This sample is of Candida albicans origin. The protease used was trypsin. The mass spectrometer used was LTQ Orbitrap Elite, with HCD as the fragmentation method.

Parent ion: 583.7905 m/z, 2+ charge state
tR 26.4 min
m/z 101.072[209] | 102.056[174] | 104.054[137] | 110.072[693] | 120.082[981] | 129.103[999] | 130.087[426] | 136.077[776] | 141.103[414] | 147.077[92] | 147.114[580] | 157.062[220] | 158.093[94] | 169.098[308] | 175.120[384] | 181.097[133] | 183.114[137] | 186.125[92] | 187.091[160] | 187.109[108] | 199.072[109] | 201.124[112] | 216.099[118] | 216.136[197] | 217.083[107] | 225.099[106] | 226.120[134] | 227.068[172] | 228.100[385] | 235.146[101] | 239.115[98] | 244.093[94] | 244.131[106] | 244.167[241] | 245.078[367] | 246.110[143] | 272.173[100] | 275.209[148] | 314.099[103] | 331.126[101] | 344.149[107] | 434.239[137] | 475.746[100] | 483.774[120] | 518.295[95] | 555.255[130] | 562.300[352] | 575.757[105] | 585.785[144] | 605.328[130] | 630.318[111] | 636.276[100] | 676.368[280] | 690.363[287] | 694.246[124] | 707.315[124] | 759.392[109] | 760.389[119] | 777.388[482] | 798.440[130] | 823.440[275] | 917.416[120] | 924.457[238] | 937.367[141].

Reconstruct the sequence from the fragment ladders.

Precursor neutral mass is 1165.566 Da (m/z 583.7905, charge state 2+).

y-ion ladder, read starting at the C-terminus, from H2O plus a proton (19.018):
y1 147.114: +128.096 = K
y2 275.209: +128.095 = K
y4 518.295: +243.086 = a gap that could be D + Q, or E + N, or G + W
y5 605.328: +87.033 = S
y6 676.368: +71.040 = A
y7 823.440: +147.072 = F
The last y ion falls 343.13 short of MH+, which corresponds to residues left unassigned

b ladder, read from the N-terminal end, beginning with a proton (1.007):
b2 245.078: +244.071 = a gap that could be D + E, or M(+15.99) + P
b3 344.149: +99.071 = V

So far the sequence reads <gap 244.071>VFAS<gap 243.086>KK, with masses in place of the unread parts.

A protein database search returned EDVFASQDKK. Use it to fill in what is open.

- ED: calculated 244.070, observed 244.071
- QD: calculated 243.086, observed 243.086
Total: 1165.562 Da calculated, 1165.566 Da from the precursor.

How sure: 0.99
What each peak is:
101.072,Imm-Q
102.056,a1+
120.082,Imm-F
129.103,y1-H2O+
130.087,y1-NH3+
147.114,y1+
217.083,a2+
227.068,b2-H2O+
245.078,b2+
275.209,y2+
331.126,internal-SQD
344.149,b3+
518.295,y4+
605.328,y5+
676.368,y6+
823.440,y7+